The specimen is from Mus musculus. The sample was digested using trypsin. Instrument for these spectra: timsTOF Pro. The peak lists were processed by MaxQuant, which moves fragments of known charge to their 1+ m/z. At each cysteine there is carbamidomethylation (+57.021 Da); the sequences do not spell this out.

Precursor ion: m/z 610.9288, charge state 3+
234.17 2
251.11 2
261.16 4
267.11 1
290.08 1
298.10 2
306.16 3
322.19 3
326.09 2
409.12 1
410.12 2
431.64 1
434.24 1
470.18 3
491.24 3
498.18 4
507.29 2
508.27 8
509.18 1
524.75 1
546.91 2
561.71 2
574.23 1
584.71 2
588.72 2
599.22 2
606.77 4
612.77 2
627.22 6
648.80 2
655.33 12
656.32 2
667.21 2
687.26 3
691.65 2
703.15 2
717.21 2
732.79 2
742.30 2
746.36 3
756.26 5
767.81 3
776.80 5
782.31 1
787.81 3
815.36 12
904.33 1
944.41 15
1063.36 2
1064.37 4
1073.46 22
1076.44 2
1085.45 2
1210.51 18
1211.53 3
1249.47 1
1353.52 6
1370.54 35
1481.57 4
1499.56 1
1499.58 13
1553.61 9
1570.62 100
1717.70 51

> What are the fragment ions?
1570.62: y11, 1717.70: y12, 1370.54: y9, 1073.46: y7, 1210.51: y8, 944.41: y6, 1499.58: y10, 815.36: y5, 655.33: y4, 1553.61: y11-NH3, 508.27: y3, 1353.52: y9-NH3, 776.80: y11-H2O(2+), 261.16: b2, 1481.57: y10-H2O, 498.18: internal AECH, 491.24: y3-NH3, 322.19: y2, 588.72: b9(2+), 298.10: internal CH, 290.08: internal EC, 267.11: internal HE

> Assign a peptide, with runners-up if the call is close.
- LFAECHEECFWFR | high